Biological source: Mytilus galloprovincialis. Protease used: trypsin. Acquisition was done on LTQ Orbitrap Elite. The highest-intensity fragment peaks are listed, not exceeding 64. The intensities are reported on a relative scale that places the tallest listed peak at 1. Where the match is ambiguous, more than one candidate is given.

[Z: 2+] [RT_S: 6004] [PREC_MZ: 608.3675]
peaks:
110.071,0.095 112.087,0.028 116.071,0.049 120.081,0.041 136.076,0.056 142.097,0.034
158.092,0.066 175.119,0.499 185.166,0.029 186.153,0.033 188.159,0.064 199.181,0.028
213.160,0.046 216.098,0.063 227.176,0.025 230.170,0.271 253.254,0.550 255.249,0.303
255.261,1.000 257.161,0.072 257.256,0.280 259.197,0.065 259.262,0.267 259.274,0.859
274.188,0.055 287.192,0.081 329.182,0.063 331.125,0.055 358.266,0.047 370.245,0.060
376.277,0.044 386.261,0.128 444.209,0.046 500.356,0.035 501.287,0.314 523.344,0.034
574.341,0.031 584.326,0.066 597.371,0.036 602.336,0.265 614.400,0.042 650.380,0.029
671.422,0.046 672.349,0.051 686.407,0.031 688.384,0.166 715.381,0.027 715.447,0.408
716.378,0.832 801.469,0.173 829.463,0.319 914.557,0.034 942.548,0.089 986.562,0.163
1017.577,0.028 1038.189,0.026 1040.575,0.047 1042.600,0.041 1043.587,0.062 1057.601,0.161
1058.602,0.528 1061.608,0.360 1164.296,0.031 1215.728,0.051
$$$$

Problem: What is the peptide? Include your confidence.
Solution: (tmt)-GVDTNLLVR
Posterior probability: 0.99

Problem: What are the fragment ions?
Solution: 716.378: b5; 175.119: y1; 715.447: y6; 829.463: b6; 501.287: b3; 230.170: intact tag; 602.336: b4; 801.469: a6; 688.384: a5; 386.261: b2; 942.548: b7; 287.192: b1; 257.161: y2-17; 158.092: y1-17; 584.326: b4-18; 259.197: a1; 329.182: internal-TNL; 370.245: y3-17; 331.125: internal-DTN; 274.188: y2; 1215.728: p; 358.266: a2; 444.209: internal-DTNL; 614.400: y5; 597.371: y5-17; 500.356: y4; 914.557: a7; 574.341: a4; 112.087: imm(R-17)

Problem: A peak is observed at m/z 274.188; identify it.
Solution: mz=274.188; ion=y2; description=the last 2 residues (VR), charge 1+